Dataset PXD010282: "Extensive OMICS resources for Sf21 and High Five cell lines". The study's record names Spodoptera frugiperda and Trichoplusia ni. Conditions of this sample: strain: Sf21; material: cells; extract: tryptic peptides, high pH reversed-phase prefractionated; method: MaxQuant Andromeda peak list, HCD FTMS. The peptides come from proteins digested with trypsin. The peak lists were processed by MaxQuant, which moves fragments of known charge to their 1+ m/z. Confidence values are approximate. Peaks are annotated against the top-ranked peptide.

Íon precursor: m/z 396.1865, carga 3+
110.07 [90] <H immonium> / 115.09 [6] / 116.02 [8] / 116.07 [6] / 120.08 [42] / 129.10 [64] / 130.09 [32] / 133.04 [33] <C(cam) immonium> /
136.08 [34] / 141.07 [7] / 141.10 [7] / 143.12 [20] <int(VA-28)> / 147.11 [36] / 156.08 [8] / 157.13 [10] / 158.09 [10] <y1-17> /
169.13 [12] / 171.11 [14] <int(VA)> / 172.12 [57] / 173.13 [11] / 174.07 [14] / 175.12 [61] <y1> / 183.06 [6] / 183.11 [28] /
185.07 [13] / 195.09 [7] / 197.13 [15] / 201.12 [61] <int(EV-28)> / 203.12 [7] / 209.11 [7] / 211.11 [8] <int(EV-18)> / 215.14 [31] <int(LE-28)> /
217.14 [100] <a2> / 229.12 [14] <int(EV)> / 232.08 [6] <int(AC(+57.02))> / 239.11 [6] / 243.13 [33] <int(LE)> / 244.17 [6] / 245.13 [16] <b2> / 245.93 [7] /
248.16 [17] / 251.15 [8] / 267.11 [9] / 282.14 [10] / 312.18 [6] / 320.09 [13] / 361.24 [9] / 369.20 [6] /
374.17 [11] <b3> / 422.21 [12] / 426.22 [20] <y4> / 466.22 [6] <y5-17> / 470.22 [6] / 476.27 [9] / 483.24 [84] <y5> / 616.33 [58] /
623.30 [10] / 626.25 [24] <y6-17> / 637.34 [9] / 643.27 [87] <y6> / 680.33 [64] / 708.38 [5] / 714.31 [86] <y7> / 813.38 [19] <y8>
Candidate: MLEVAC(+57.02)GGGHR
Assignment confidence: 99%
Mods: carbamidomethylation on C6
Share of listed intensity explained: 54%
From protein: tRNA (34-2'-O)-methyltransferase regulator WDR6 (SFRICE_003364, A0A2H1WUE9)
Residues: 576-586
Residues the ladder does not order: M1-L2, G8-H10